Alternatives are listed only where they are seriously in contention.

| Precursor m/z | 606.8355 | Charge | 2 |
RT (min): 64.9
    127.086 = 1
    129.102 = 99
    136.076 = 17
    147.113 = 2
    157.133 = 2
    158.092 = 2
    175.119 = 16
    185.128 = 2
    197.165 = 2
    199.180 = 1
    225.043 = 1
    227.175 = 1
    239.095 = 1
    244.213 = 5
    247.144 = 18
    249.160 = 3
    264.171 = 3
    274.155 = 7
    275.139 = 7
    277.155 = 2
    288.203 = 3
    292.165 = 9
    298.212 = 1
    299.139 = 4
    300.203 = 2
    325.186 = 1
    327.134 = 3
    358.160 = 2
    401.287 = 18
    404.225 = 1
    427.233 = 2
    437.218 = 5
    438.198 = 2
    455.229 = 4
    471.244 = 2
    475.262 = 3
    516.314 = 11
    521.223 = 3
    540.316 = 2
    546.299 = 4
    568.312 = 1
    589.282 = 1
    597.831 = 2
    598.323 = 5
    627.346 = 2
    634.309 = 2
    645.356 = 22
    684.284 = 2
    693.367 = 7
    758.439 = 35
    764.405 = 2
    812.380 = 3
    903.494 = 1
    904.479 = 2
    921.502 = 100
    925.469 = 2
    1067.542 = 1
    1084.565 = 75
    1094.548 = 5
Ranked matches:
1. KYYLEDILR (99%)
Calculated monoisotopic mass: 1211.6550 Da | Precursor mass error: +1.2 ppm | Explained intensity: 70% | Cleavages seen: 8 of 8 | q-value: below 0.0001 | Taxon: Entamoeba histolytica | Precursor neutral mass: 1211.656 Da
Peak identities: [(136.076, "imm Y"), (158.092, "y1-NH3"), (175.119, "y1"), (199.180, "int IL-CO"), (227.175, "int IL"), (249.160, "int YL-CO"), (264.171, "a2"), (274.155, "b2-H2O"), (275.139, "b2-NH3"), (277.155, "int YL"), (288.203, "y2"), (292.165, "b2"), (299.139, "int YY-CO"), (327.134, "int YY"), (358.160, "int LED"), (401.287, "y3"), (427.233, "a3"), (437.218, "b3-H2O"), (438.198, "b3-NH3"), (455.229, "b3"), (471.244, "int LEDI"), (516.314, "y4"), (521.223, "int YLED"), (540.316, "a4"), (568.312, "b4"), (597.831, "parent-H2O++"), (598.323, "parent-NH3++"), (627.346, "y5-H2O"), (645.356, "y5"), (758.439, "y6"), (812.380, "b6"), (903.494, "y7-H2O"), (904.479, "y7-NH3"), (921.502, "y7"), (925.469, "b7"), (1067.542, "y8-NH3"), (1084.565, "y8")]

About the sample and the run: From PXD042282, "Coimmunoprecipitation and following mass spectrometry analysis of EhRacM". Sample: Entamoeba histolytica HM-1:IMSS. Digestion protease: trypsin. Analysis was carried out on Orbitrap Fusion Lumos.